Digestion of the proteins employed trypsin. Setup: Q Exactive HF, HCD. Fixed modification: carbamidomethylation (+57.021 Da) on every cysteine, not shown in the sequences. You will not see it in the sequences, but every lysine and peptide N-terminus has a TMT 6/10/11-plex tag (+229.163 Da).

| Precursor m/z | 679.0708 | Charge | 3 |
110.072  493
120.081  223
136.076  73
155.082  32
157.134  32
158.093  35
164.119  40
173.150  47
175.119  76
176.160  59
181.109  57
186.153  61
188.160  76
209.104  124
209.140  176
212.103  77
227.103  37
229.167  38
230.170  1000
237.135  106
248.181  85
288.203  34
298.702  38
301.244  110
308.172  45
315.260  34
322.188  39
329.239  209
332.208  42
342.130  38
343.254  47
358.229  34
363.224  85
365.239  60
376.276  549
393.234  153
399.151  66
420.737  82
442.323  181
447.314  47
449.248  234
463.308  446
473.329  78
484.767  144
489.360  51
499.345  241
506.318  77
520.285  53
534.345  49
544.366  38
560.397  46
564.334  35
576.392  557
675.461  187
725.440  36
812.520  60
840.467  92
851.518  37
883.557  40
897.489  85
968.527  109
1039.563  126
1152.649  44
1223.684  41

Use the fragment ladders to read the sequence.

The precursor appears at m/z 679.0708 with charge 3+; its neutral mass is 2034.191 Da.

y series, read from the C-terminus, starting from water plus a proton (19.018):
y1 376.276: +357.258 = K(+229.16)
y2 463.308: +87.032 = S
y3 576.392: +113.084 = L/I
y4 675.461: +99.069 = V
y5 812.520: +137.059 = H
y6 883.557: +71.037 = A
Mass difference, last y ion to MH+: 1151.64 = a gap, not read here

The b ladder begins at 1.007 (a proton) and is read from the N-terminus:
b1 329.239: +328.232 = V with the terminal +229.16
b2 442.323: +113.084 = L/I
b3 499.345: +57.022 = G
b5 725.440: +226.095 = a gap that fits E + P (order open)
b6 840.467: +115.027 = D
b7 897.489: +57.022 = G
b8 968.527: +71.038 = A
b9 1039.563: +71.036 = A
b10 1152.649: +113.086 = L/I
b11 1223.684: +71.035 = A

Reading, N- to C-terminus: VLG(226.095 Da)DGAALAHVLSK (unresolved stretches are given as masses). L is written for L/I.

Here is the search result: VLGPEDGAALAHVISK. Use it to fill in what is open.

PE weighs 226.095, for the gap of 226.095.
Peptide mass: 2034.188 Da (calculated).

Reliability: 0.99
Peak annotations: 110.072 imm. H, 155.082 GP internal, 181.109 AH-CO internal, 209.104 AH internal, 209.140 HV-CO internal, 227.103 PE internal, 230.170 cleaved tag, 237.135 HV internal, 301.244 a1, 308.172 AHV internal, 322.188 LAH internal, 329.239 b1, 342.130 PED internal, 376.276 y1, 399.151 GPED internal, 442.323 b2, 463.308 y2, 499.345 b3, 534.345 y8++, 576.392 y3, 675.461 y4, 725.440 b5, 812.520 y5, 840.467 b6, 883.557 y6, 897.489 b7, 968.527 b8, 1039.563 b9, 1152.649 b10, 1223.684 b11